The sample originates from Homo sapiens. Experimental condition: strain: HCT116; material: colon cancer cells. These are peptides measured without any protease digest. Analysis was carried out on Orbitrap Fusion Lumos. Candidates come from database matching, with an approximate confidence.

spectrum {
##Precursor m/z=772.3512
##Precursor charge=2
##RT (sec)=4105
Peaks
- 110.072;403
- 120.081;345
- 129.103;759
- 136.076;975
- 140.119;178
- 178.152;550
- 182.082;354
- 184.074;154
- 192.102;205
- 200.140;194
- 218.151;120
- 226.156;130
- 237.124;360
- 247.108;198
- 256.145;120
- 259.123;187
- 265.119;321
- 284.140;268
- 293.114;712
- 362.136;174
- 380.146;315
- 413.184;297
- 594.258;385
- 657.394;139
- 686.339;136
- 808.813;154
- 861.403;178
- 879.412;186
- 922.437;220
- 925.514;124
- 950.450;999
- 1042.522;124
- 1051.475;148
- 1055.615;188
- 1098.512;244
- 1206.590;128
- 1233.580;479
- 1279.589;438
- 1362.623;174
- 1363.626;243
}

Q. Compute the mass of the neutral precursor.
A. A neutral mass of 1542.688 Da follows from (m/z − 1.00728) × 2.

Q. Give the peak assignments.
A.
182.082 y1
594.258 y4
922.437 y7
1051.475 y8
1279.589 y10
265.119 b2
380.146 b3
879.412 b7
950.450 b8
1233.580 b10
1362.623 b11
293.114 y2-H2O
247.108 b2-H2O
362.136 b3-H2O
861.403 b7-H2O
237.124 a2
256.145 int PW-CO
284.140 int PW
413.184 int PWE
136.076 immonium Y
1363.626 b11 13C

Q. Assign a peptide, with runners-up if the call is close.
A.
- YTDLEKEAPWEY (confidence 99%)

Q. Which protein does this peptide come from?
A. ATP-binding cassette sub-family C member 4 (ABCC4, O15439), residues 1016 to 1027.

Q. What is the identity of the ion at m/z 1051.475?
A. m/z 1051.475 is identified as y8, representing the last 8 residues (EKEAPWEY), charge 1+.

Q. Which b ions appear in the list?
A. b2, b3, b7, b8, b10 and b11.